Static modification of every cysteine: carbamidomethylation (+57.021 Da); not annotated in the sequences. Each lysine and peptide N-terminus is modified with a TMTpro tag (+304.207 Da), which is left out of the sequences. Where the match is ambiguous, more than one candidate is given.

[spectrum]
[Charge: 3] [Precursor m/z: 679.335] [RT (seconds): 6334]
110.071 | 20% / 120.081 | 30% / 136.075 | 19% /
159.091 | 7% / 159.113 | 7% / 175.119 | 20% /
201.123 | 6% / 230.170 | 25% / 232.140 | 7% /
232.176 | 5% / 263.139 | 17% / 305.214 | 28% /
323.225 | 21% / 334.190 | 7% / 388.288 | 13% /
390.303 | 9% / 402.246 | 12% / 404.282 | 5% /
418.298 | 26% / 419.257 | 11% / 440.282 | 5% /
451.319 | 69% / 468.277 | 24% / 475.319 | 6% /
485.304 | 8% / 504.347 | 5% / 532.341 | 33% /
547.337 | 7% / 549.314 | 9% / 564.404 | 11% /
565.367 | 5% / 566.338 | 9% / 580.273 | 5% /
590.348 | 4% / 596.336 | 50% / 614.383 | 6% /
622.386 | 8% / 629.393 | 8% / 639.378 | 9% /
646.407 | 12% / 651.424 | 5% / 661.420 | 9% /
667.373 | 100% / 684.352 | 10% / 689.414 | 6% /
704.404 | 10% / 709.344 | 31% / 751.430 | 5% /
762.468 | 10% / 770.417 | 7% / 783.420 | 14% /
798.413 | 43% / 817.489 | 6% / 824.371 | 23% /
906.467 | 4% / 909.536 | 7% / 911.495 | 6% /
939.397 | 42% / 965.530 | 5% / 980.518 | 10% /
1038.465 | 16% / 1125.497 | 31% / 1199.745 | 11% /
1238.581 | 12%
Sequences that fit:
1) YQAMLSVDDCFGLGR (confidence 0.99)
PTMs: only the fixed ones | Monoisotopic mass: 2034.9828 Da | Matched intensity: 53% | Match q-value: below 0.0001 | Protein match: Prolyl 4-hydroxylase subunit alpha-2 (P4ha2, Q60716) | Species: Mus musculus | Observed mass: 2034.983 Da | Residues whose order the peaks leave open: G12-L13
Fragment matches: immonium F at 120.081, immonium Y at 136.075, y1 at 175.119, internal LS at 201.123, y2 at 232.140, whole tag at 305.214, y4 at 402.246, a1 at 440.282, b1 at 468.277, y5 at 549.314, b2 at 596.336, a3 at 639.378, b3 at 667.373, y6 at 709.344, a4 at 770.417, b4 at 798.413, y7 at 824.371, b5 at 911.495, y8 at 939.397, b6-H2O at 980.518, y9 at 1038.465, y10 at 1125.497, y11 at 1238.581

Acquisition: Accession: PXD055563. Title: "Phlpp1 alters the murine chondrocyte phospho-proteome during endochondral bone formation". The analysed material came from Mus musculus. Sample conditions: material: chondrocytes; extract: total protein (unenriched); fraction: 06. The digesting enzyme was trypsin. Spectra from Orbitrap Fusion Lumos.